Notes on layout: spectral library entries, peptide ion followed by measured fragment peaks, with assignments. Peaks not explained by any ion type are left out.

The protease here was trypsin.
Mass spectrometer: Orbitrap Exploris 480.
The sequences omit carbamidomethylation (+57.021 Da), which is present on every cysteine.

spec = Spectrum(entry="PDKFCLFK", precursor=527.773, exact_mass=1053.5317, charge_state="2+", productMz=[120.080, 129.102, 130.086, 147.112, 185.092, 213.086, 244.129, 246.127, 274.122, 276.170, 294.181, 308.106, 323.171, 341.181, 381.184, 391.195, 407.265, 413.217, 421.189, 421.732, 470.240, 479.247, 488.251, 518.768, 549.284, 551.224, 567.295, 648.280, 714.362, 733.369, 761.361, 842.457, 880.431, 908.428, 939.477, 957.484], h=[39, 100, 43, 59, 41, 35, 16, 5, 10, 9, 36, 18, 4, 17, 3, 4, 12, 6, 25, 10, 8, 11, 15, 5, 6, 6, 27, 10, 59, 7, 14, 50, 5, 8, 5, 82], annotation=["Imm-F", "y1-H2O", "y1-NH3", "y1", "a2", "b2", "int(DK)", "int(CL-CO)", "int(CL)", "y2-H2O", "y2", "int(FC)", "b3-H2O", "b3", "b6++", "int(DKF)", "y3", "y6-NH3++", "int(FCL)", "y6++", "b4-H2O", "y7++", "b4", "prec-H2O++", "y4-H2O", "int(DKFC)", "y4", "b5", "y5", "a6", "b6", "y6", "a7", "b7", "y7-H2O", "y7"])
Confidence in the match: very high, 99%

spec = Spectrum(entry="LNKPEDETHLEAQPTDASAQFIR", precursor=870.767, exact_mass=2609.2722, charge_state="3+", productMz=[101.071, 110.071, 120.081, 175.119, 211.108, 226.118, 228.134, 243.145, 339.204, 532.753, 553.286, 653.813, 689.339, 709.278, 721.396, 753.370, 792.437, 842.426, 907.463, 1008.506, 1064.496, 1105.562, 1119.019, 1119.528, 1128.037, 1216.599, 1233.619, 1304.653, 1433.697, 1505.731, 1546.791], h=[5, 16, 7, 34, 7, 25, 20, 13, 8, 9, 17, 10, 16, 10, 12, 11, 26, 6, 13, 12, 5, 100, 5, 12, 31, 8, 12, 20, 16, 7, 7], annotation=["Imm-Q", "Imm-H", "Imm-F", "y1", "b2-NH3", "int(QP)", "b2", "int(NK)", "b3-NH3", "b9++", "y10++", "b11++", "b12++", "int(PEDETH)", "y6", "b13++", "y7", "y15++", "y8", "y9", "b9", "y10", "y20-H2O++", "y20-NH3++", "y20++", "y11-NH3", "y11", "y12", "y13", "b13", "y14"])
Confidence in the match: very high, 99%

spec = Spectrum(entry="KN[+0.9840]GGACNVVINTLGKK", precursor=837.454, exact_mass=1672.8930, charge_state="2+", productMz=[101.107, 129.102, 130.087, 147.113, 226.119, 244.129, 275.207, 301.116, 332.229, 445.312, 546.363, 660.406, 715.892, 764.896, 802.350, 828.448, 828.944, 872.557, 901.419, 971.625, 1014.502, 1085.674, 1245.694, 1342.670, 1430.777, 1545.803], h=[10, 100, 11, 23, 16, 23, 13, 10, 33, 14, 10, 23, 30, 9, 20, 31, 47, 40, 26, 12, 22, 16, 17, 13, 27, 29], annotation=["a1", "y1-H2O", "y1-NH3", "y1", "b2-H2O", "b2", "y2", "int(N[+0.9840]GGA)", "y3", "y4", "y5", "y6", "y14++", "y15-NH3++", "b8", "prec-H2O++", "prec-NH3++", "y8", "b9", "y9", "b10", "y10", "y11", "b13", "y14", "y15"])
Confidence in the match: very high, 99%

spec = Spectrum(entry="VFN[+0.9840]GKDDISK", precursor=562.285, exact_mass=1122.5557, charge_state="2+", productMz=[120.081, 129.102, 130.086, 147.113, 186.124, 219.149, 234.145, 247.144, 263.103, 347.230, 381.703, 416.176, 439.218, 462.255, 512.751, 577.284, 749.352, 762.399, 777.339, 859.415, 877.427, 1024.494], h=[100, 23, 8, 15, 4, 54, 16, 11, 5, 9, 10, 7, 13, 6, 32, 10, 5, 26, 6, 7, 57, 18], annotation=["Imm-F", "y1-H2O", "y1-NH3", "y1", "int(GK)", "a2", "y2", "b2", "int(FN[+0.9840])", "y3", "y7++", "int(N[+0.9840]GKD)", "y8++", "y4", "y9++", "y5", "a7", "y7", "b7", "y8-H2O", "y8", "y9"])
Confidence in the match: very high, 99%